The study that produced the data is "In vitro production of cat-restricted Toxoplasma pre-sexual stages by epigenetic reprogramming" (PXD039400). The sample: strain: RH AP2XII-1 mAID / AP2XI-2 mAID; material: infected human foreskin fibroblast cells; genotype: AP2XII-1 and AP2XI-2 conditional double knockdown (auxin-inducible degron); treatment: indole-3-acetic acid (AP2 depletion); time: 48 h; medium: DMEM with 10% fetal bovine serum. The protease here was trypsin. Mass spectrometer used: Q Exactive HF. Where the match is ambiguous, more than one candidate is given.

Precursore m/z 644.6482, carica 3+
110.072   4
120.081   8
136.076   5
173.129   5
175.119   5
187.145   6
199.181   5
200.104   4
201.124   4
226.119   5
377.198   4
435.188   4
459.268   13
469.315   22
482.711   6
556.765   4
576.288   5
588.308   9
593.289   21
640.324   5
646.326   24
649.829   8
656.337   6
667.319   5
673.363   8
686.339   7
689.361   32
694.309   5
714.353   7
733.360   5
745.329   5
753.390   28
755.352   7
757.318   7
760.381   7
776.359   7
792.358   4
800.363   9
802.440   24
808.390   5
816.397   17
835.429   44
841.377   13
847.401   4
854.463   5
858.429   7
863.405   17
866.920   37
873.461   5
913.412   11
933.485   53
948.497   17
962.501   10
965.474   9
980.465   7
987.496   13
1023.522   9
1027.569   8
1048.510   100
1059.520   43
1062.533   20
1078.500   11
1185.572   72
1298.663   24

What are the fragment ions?
175.119  y1
459.268  y4
588.308  y5
689.361  y6
802.440  y7
933.485  y8
1048.510  y9
1185.572  y10
593.289  y10^2
1298.663  y11
649.829  y11^2
714.353  y12^2
816.397  y14^2
866.920  y15^2
200.104  b2
435.188  internal TGFE
110.072  immonium H
120.081  immonium F

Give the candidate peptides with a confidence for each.
  AQTGFELHDMLTEGLNR, 99%

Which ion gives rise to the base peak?
The m/z 1048.510 peak is y9, meaning the last 9 residues (DMLTEGLNR), charge 1+.